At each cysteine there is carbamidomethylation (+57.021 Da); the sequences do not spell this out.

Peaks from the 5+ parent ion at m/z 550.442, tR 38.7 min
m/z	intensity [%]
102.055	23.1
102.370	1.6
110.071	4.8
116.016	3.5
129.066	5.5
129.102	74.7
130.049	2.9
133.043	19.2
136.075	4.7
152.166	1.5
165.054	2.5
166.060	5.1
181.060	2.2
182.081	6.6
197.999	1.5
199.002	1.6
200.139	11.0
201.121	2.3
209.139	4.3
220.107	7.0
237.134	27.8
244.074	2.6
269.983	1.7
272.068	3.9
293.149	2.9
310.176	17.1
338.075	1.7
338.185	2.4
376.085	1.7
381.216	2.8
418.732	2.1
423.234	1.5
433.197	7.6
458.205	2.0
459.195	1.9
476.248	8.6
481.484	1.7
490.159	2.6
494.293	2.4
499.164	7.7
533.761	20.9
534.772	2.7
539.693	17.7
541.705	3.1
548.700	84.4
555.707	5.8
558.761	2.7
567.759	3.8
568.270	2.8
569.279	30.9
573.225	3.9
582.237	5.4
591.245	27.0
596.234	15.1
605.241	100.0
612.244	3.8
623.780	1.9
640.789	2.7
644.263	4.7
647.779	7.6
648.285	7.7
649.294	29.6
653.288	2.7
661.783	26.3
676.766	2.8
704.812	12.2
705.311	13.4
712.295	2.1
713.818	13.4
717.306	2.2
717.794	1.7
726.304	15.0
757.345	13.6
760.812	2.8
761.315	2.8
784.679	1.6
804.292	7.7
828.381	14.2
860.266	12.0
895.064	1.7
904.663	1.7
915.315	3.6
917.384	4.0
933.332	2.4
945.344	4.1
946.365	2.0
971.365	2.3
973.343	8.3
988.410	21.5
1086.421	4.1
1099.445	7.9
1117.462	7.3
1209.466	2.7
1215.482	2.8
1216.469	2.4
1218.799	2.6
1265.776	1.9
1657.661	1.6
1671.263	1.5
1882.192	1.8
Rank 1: VHTECCHGDLLECADDRADLAKY
Assignment confidence: 99%
Monoisotopic mass: 2747.1738 Da | Share of listed intensity explained: 58% | Backbone bonds with an ion: 14 of 22 | Protein: Albumin (ALB, P02768) | Position in protein: 265-287 | Protein's organism: Homo sapiens | Neutral mass: 2747.174 Da
Ion assignments: 102.055 [immonium E]; 110.071 [immonium H]; 133.043 [immonium C(cam)]; 136.075 [immonium Y]; 182.081 [y1+]; 200.139 [int. AK]; 209.139 [a2+]; 237.134 [b2+]; 293.149 [y2-NH3+]; 310.176 [y2+]; 338.185 [b3+]; 381.216 [y3+]; 418.732 [y7++]; 433.197 [y11+++]; 476.248 [y8++]; 494.293 [y4+]; 533.761 [y9++]; 539.693 [b9-H2O++]; 548.700 [b9++]; 569.279 [y10++]; 596.234 [b10-H2O++]; 605.241 [b10++]; 649.294 [y11++]; 661.783 [b11++]; 704.812 [y12-H2O++]; 705.311 [y12-H2O++ isotope]; 713.818 [y12++]; 726.304 [b12++]; 1209.466 [b10+]

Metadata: Sample origin: Homo sapiens. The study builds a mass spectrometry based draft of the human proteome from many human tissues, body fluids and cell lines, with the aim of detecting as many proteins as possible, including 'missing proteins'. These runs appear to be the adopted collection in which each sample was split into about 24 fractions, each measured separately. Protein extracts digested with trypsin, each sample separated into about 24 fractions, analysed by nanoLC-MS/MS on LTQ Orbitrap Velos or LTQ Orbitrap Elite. Dissociation method: HCD.